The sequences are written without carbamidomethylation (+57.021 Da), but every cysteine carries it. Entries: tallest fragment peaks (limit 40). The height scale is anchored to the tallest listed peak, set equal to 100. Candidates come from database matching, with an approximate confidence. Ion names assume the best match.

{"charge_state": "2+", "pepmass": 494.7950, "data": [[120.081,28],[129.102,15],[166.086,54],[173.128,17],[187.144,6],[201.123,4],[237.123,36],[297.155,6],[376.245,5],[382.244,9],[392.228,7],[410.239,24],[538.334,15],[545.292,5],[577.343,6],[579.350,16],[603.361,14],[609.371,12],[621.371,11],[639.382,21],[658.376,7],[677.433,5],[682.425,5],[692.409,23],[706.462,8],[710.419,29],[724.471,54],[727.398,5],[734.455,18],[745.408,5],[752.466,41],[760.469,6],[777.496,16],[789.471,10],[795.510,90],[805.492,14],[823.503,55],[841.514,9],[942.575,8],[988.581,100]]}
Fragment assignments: 120.081: F immonium; 166.086: y1; 237.123: y2; 297.155: b3; 382.244: a4; 392.228: b4-18; 410.239: b4; 538.334: b5; 579.350: y5; 621.371: b6-18; 639.382: b6; 724.471: a7; 734.455: b7-18; 752.466: b7; 795.510: a8; 805.492: b8-18; 823.503: b8; 988.581: precursor
Top candidate: (pyro)-QGKIKTIAF
P(correct): 99%
Molecular formula: C47H77N11O12 | Precursor error: +0.1 ppm | Measured neutral mass: 987.575 Da

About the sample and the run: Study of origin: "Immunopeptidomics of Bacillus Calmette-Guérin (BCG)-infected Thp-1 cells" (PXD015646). The sample: organism: Homo sapiens infected with Mycobacterium bovis BCG; strain: THP-1; material: macrophage-like cells (PMA-differentiated); treatment: infection with BCG-GFP; extract: HLA class I-bound peptides (W6/32 immunoprecipitation); fraction: pooled odd HPLC fractions. The spectra come from peptides that were not subjected to protease digestion. Mass spectrometer: Orbitrap Fusion Lumos.